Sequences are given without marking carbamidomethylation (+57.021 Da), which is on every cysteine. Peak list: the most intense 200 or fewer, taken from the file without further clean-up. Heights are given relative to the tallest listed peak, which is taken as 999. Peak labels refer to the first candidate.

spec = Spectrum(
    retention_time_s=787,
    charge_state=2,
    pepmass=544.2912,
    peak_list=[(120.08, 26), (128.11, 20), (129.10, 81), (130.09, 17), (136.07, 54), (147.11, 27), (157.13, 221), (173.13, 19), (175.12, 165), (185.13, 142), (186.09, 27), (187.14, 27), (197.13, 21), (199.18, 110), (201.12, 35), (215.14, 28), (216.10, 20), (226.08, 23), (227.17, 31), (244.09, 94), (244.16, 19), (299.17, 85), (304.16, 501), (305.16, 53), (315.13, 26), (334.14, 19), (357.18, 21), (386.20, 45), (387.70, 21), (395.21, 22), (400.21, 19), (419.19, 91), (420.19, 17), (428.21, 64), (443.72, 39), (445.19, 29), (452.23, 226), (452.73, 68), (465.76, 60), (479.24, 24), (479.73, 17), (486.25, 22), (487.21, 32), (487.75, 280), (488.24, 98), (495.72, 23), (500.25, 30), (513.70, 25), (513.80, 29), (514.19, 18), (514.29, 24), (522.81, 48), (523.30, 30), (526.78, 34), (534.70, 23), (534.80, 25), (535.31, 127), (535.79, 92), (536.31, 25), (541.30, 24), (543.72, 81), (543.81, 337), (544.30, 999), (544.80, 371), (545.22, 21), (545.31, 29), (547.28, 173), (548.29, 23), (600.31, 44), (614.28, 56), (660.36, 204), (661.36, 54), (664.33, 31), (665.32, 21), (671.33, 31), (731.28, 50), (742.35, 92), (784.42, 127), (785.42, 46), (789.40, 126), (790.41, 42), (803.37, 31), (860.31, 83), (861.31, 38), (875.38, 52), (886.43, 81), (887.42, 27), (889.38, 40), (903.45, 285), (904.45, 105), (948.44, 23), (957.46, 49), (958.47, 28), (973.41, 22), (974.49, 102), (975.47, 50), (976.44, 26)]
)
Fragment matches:
y1 +R: 175.12
y2 +E: 304.16
y3 +D: 419.19
y4 +K: 547.28
y5 +L: 660.36
y6 +E: 789.40
y6(2+): 395.21
y7 +N: 903.45
y7(2+): 452.23
y8 +A: 974.49
y8(2+): 487.75
b2 +LA: 185.13
b3 +N: 299.17
b4 +E: 428.21
b7 +LKD: 784.42
y6-H2O(2+): 386.20
y7-NH3: 886.43
y7-NH3(2+): 443.72
y8-NH3: 957.46
a2: 157.13
AN internal: 186.09
NE-CO internal: 216.10
NE-H2O internal: 226.08
NE internal: 244.09
ANE internal: 315.13
NEL internal: 357.18
ELKD internal: 486.25
y2 iso1: 305.16
y3 iso1: 420.19
y7(2+) iso1: 452.73
y8(2+) iso1: 488.24
y4 iso1: 548.29
y5 iso1: 661.36
b7 iso1: 785.42
y6 iso1: 790.41
y7 iso1: 904.45
y8-NH3 iso1: 958.47
Rank 1: LANELKDER [99%]
Chemical formula: C45H78N14O17 | Calculated monoisotopic mass: 1086.5669 Da | Explained intensity: 50% | Bond coverage: 8 of 8 | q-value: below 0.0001 | Protein's organism: Caenorhabditis elegans | Measured neutral mass: 1086.568 Da | Residues whose order the peaks leave open: none

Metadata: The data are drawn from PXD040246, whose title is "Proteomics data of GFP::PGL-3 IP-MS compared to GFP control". The biological source of the sample is Caenorhabditis elegans. The sample: material: embryos; treatment: heat stress (26 °C); extract: GFP-Trap immunoprecipitation. The peptides result from digestion with trypsin. MS instrument: Orbitrap Exploris 480 | fragmentation: HCD.